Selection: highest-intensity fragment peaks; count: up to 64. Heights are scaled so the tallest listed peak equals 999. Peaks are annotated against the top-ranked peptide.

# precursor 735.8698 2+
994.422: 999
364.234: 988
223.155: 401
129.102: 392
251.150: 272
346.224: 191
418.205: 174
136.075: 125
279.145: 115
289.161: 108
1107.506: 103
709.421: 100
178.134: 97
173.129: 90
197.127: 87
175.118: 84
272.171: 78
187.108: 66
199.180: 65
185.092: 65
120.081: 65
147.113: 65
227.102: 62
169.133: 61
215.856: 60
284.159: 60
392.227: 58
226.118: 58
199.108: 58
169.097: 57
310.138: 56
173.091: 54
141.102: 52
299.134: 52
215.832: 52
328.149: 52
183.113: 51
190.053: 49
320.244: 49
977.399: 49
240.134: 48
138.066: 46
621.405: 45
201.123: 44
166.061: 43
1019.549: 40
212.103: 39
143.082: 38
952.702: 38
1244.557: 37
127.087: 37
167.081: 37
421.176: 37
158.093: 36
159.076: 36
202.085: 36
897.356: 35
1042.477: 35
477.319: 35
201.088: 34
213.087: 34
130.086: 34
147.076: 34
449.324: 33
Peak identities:
175.12 y1 +R
289.16 y2 +N
418.21 y3 +E
994.42 y8
1107.51 y9 +I
1244.56 y10 +H
364.23 b3 +IIH
477.32 b4 +I
158.09 y1-NH3
977.40 y8-NH3
346.22 b3-H2O
199.18 a2
449.32 a4
167.08 PS-H2O internal
185.09 PS internal
223.16 IH-CO internal
251.15 IH internal
299.13 PSN internal
136.08 immonium Y
Rank 1: IIHIPSNYDENR
Confidence in the match: very high
Alternative assignments: none
Modified residues: none | Elemental formula: C64H99N19O21 | Calculated monoisotopic mass: 1469.7263 Da | Precursor mass error: -0.8 ppm | Share of listed intensity explained: 58% | Bond coverage: 6 of 11 | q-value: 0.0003 | Observed mass: 1469.725 Da | Cleavage: one end was not made by the enzyme | Stretches of unproven order: P5-D9

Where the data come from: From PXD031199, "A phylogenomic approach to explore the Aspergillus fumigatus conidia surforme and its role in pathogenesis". Experimental condition: material: conidial surface peptides (trypsin shaving); medium: potato dextrose agar. Protease used: trypsin. The mass spectrometer used for acquisition was Q Exactive HF.